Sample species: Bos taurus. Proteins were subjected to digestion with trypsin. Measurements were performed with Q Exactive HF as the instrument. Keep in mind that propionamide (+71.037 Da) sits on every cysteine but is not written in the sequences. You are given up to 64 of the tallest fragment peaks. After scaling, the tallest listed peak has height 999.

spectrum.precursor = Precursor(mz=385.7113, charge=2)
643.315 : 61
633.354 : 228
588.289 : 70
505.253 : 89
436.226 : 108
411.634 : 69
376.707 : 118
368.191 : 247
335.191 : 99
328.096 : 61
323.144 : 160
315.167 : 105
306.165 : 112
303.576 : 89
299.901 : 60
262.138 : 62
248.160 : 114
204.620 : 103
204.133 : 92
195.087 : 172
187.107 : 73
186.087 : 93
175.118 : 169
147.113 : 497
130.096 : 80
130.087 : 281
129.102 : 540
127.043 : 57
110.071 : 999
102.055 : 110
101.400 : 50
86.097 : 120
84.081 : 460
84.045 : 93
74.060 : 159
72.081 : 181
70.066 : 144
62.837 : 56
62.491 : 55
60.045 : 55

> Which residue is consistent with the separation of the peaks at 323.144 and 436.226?
The gap is 113.082, which matches leucine or isoleucine (L/I), residue mass 113.084.

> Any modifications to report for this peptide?
Nope.

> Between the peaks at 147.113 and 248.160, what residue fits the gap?
The gap amounts to 101.047; the matching residue is threonine (T) at residue mass 101.048.

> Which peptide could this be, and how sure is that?
HGQISTK (prob. 99%)

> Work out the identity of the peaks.
y1	147.113
y2	248.160
y3	335.191
y6	633.354
b2	195.087
b3	323.144
b4	436.226
b5++	262.138
y1-H2O	129.102
y1-NH3	130.087
b5-H2O	505.253
p-H2O++	376.707
int GQ	186.087
immonium S	60.045
immonium T	74.060
immonium Q-NH3	84.045
immonium K-NH3	84.081
immonium L/I	86.097
immonium H	110.071

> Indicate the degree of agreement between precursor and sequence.
Compared with the calculated m/z (385.7114), the error amounts to -0.3 ppm.

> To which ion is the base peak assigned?
At m/z 110.071 the ion is immonium H, which denotes the immonium ion of histidine.

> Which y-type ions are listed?
y1, y2, y3 and y6.

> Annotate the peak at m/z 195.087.
The ion b2 accounts for m/z 195.087: the first 2 residues (HG), charge 1+.